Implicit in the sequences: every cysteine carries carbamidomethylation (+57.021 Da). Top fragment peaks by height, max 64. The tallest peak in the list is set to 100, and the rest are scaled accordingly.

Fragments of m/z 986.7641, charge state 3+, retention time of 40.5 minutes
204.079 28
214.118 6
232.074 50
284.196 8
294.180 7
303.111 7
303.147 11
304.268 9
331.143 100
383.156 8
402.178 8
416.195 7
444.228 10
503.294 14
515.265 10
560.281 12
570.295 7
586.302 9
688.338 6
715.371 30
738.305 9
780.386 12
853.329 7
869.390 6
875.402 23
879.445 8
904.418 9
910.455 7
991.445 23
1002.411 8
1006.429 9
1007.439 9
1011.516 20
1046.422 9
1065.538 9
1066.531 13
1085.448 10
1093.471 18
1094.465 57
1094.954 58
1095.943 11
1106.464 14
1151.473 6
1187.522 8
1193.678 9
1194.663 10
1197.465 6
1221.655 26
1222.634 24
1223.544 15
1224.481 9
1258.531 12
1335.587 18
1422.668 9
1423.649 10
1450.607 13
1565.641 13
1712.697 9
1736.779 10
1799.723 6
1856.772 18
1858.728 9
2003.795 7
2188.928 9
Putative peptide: CAVLAAANPSFGSFDDTQDSSEQHEFK
ID confidence: secure
Explained intensity: 49%
Bond coverage: 20 of 26
Protein: DNA helicase (TGGT1_243920, A0A125YSK7)
Taxon: Toxoplasma gondii
Fragment assignments:
204.079 28 [a2]
214.118 6 [int AAA]
232.074 50 [b2]
284.196 8 [int AVL]
294.180 7 [y2]
303.111 7 [unknown]
303.147 11 [a3]
304.268 9 [unknown]
331.143 100 [b3]
383.156 8 [unknown]
402.178 8 [unknown]
416.195 7 [unknown]
444.228 10 [b4]
503.294 14 [unknown]
515.265 10 [b5]
560.281 12 [y4]
570.295 7 [unknown]
586.302 9 [b6]
688.338 6 [y5]
715.371 30 [unknown]
738.305 9 [unknown]
780.386 12 [unknown]
853.329 7 [unknown]
869.390 6 [unknown]
875.402 23 [unknown]
879.445 8 [unknown]
904.418 9 [y7]
910.455 7 [unknown]
991.445 23 [y8]
1002.411 8 [y17++]
1006.429 9 [unknown]
1007.439 9 [unknown]
1011.516 20 [unknown]
1046.422 9 [unknown]
1065.538 9 [unknown]
1066.531 13 [unknown]
1085.448 10 [y19-H2O++]
1093.471 18 [unknown]
1094.465 57 [y19++]
1094.954 58 [unknown]
1095.943 11 [unknown]
1106.464 14 [y9]
1151.473 6 [y20++]
1187.522 8 [unknown]
1193.678 9 [unknown]
1194.663 10 [unknown]
1197.465 6 [unknown]
1221.655 26 [unknown]
1222.634 24 [unknown]
1223.544 15 [unknown]
1224.481 9 [unknown]
1258.531 12 [unknown]
1335.587 18 [y11]
1422.668 9 [unknown]
1423.649 10 [unknown]
1450.607 13 [y12]
1565.641 13 [y13]
1712.697 9 [y14]
1736.779 10 [unknown]
1799.723 6 [y15]
1856.772 18 [y16]
1858.728 9 [unknown]
2003.795 7 [y17]
2188.928 9 [unknown]

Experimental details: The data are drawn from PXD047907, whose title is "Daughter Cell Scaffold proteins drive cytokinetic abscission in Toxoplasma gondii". Sample from Toxoplasma gondii GT1. Conditions of this sample: material: tachyzoites. The proteins were cleaved with trypsin. Which instrument? Q Exactive.